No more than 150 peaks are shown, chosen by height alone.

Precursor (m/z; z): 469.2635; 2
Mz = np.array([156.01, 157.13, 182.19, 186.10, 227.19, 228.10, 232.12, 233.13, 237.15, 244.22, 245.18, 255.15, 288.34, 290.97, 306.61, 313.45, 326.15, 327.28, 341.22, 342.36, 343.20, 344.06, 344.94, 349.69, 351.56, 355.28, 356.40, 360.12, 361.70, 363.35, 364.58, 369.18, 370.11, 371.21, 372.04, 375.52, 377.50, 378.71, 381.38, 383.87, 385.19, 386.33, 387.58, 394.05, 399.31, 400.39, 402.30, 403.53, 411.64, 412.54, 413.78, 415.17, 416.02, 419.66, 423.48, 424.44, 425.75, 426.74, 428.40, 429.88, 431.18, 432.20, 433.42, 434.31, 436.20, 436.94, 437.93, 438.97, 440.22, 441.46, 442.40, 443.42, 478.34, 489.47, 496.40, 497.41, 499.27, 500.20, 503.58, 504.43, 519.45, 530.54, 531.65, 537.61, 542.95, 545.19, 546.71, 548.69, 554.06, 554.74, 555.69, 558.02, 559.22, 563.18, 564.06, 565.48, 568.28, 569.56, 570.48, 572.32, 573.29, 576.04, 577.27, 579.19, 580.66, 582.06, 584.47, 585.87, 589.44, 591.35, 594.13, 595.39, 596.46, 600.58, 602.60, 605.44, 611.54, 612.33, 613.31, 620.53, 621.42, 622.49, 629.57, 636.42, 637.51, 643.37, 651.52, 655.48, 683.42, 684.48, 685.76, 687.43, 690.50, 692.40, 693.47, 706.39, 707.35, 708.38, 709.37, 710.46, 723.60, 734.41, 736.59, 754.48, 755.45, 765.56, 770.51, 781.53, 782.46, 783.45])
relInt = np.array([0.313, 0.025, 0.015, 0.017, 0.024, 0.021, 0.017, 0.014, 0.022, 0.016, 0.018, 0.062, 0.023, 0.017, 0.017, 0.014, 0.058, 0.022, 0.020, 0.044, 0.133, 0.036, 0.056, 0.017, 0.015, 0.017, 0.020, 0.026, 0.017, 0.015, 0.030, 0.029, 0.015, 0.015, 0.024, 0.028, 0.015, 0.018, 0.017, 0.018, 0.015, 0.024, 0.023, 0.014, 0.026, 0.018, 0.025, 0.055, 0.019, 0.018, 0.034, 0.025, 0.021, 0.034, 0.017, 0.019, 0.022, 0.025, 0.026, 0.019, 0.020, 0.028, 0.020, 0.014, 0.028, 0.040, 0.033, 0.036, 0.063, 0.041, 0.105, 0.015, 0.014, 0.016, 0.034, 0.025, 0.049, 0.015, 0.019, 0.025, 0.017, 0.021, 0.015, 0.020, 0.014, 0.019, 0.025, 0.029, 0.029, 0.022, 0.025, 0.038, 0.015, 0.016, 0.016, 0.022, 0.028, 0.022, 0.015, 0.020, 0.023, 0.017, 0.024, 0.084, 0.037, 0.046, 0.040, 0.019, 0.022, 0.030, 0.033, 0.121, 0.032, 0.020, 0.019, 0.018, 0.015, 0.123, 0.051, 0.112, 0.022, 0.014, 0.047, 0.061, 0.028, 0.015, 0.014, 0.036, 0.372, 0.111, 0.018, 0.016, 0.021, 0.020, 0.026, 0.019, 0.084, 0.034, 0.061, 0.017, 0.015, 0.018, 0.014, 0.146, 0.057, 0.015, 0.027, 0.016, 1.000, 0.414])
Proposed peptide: RADVGIAVH (confidence 0.99)
PTMs: none
Formula: C40H68N14O12
Error: -1.8 ppm
Share of listed intensity explained: 47%
Measured neutral mass: 936.512 Da
Order not fixed by the main ion series: R1-D3
Peak labels: 156.01 = y_1, 237.15 = y_2-H2O, 255.15 = y_2, 343.20 = b_3, 442.40 = b_4, 443.42 = b_4 isotope, 499.27 = b_5, 500.20 = b_5 isotope, 595.39 = y_6, 596.46 = y_6 isotope, 612.33 = b_6, 613.31 = b_6 isotope, 683.42 = b_7, 684.48 = b_7 isotope, 754.48 = a_8, 782.46 = b_8, 783.45 = b_8 isotope

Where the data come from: The proteins were cleaved with trypsin. Fragment spectra were generated by CID and measured on LTQ Orbitrap Velos. Expect fragment mass errors of up to 0.5 m/z.